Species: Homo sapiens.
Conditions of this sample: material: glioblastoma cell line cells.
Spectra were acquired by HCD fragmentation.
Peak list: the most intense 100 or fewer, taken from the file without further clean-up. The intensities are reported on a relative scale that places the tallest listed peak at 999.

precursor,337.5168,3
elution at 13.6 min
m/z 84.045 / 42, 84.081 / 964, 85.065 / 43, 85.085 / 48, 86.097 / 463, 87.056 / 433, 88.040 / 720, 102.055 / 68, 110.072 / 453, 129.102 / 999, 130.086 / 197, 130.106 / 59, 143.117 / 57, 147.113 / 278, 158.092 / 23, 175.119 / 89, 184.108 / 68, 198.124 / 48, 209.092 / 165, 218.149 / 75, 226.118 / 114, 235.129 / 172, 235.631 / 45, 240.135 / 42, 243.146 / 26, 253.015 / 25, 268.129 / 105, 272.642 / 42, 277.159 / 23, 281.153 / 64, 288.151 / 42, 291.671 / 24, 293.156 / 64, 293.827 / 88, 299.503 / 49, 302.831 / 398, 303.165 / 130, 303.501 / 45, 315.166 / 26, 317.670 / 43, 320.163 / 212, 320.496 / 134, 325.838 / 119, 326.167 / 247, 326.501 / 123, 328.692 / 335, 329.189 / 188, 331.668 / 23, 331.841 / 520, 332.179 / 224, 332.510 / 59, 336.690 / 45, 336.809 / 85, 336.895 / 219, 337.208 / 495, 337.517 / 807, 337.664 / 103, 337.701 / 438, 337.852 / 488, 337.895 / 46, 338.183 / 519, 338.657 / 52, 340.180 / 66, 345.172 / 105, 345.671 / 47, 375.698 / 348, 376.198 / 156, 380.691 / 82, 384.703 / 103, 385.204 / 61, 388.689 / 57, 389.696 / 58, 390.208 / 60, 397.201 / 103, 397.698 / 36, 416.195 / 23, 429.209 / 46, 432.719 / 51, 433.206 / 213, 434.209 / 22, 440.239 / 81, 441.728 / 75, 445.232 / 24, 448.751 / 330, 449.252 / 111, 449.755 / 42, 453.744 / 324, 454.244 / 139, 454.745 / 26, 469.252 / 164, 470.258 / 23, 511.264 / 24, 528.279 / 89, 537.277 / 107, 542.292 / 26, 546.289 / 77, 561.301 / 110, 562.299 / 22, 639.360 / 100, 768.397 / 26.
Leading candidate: NKEGLHNAK [firm, 99%]
Modified residues: none
Chemical formula: C42H71N15O14
Calculated monoisotopic mass: 1009.5305 Da
Precursor mass error: -1.9 ppm
Share of listed intensity explained: 54%
Bond coverage: 8 of 8
Protein match: Hexokinase-1 (HK1, P19367)
Protein positions: 345-353
Order not fixed by the main ion series: none
What each peak is: y1+ at 147.113 | y2+ at 218.149 | y4+ at 469.252 | y4++ at 235.129 | y5++ at 291.671 | y6+ at 639.360 | y7+ at 768.397 | y7++ at 384.703 | y8++ at 448.751 | y8+++ at 299.503 | b2+ at 243.146 | b4+ at 429.209 | b5+ at 542.292 | b6++ at 340.180 | b7++ at 397.201 | b8++ at 432.719 | y1-H2O+ at 129.102 | y1-NH3+ at 130.086 | y3-NH3+ at 315.166 | y7-H2O++ at 375.698 | y8-NH3++ at 440.239 | b2-NH3+ at 226.118 | b6-NH3++ at 331.668 | b7-NH3++ at 388.689 | a1+ at 87.056 | precursor-NH3+++ at 331.841 | precursor+++ at 337.517 | Imm-E-H2O at 84.045 | Imm-K-NH3 at 84.081 | Imm-L/I at 86.097 | Imm-E at 102.055 | Imm-H at 110.072 | Imm-K-NH3 isotope at 85.085 | y1-H2O+ isotope at 130.106 | y4++ isotope at 235.631 | precursor-NH3+++ isotope at 332.179 | precursor-NH3+++ 2nd isotope at 332.510 | precursor+++ isotope at 337.852 | y7-H2O++ isotope at 376.198 | y7++ isotope at 385.204 | y8++ isotope at 449.252 | y8++ 2nd isotope at 449.755 | y4+ isotope at 470.258